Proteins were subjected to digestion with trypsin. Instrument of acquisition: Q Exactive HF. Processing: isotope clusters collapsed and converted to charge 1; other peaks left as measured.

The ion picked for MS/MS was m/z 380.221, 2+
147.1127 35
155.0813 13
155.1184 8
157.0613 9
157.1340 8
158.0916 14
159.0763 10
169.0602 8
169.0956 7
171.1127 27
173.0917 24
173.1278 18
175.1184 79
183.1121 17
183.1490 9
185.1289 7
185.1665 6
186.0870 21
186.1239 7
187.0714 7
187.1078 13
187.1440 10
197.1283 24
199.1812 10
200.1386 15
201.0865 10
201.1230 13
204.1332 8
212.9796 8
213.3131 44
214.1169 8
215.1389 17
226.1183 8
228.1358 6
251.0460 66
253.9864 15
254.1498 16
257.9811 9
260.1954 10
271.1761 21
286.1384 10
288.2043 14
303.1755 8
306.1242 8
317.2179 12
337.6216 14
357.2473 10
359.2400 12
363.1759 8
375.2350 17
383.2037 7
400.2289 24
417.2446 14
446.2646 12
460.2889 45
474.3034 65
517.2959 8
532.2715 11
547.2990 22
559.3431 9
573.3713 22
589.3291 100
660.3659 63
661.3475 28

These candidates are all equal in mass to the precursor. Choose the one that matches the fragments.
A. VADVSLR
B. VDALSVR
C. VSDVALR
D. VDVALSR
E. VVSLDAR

The answer is A, VADVSLR.

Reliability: almost certain
Identified fragments: y1 +R (175.1184); y2 +L (288.2043); y3 +S (375.2350); y4 +V (474.3034); y5 +D (589.3291); y6 +A (660.3659); b2 +VA (171.1127); b3 +D (286.1384); y1-NH3 (158.0916); y2-NH3 (271.1761)